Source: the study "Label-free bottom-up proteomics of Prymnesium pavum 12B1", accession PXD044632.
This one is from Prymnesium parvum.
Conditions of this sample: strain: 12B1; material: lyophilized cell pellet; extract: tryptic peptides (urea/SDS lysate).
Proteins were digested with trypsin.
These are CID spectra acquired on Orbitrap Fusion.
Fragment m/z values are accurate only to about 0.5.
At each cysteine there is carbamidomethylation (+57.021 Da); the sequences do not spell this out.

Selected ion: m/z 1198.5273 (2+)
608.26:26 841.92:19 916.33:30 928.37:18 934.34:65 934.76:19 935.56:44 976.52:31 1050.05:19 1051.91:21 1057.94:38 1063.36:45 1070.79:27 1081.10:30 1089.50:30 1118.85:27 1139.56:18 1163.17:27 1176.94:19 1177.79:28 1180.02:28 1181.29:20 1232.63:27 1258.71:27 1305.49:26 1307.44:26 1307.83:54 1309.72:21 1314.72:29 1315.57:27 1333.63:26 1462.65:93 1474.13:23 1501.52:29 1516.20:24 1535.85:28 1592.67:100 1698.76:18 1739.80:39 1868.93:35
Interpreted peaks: {"y6": 608.26, "y10": 934.34, "y11 +E": 1063.36, "y13 +DE": 1307.83, "y15 +DL": 1535.85, "y16 +G": 1592.67, "y17 +F": 1739.80, "y18 +E": 1868.93, "b9": 976.52, "b10 +L": 1089.50, "b12 +DE": 1333.63, "b13 +E": 1462.65}
Ranked matches:
* LDLDAEFGDLDEEPSAASGSTEK (90%)
Molecular formula: C100H154N24O44 | Theoretical neutral mass: 2395.0551 Da | Mass error: -6.3 ppm | Protein: SRP54-type proteins GTP-binding domain-containing protein (AB1Y20_015725, A0AB34K194) | Location: 267-289 | Order not fixed by the main ion series: L1-A5, D11-E12, P14-A17, S18-K23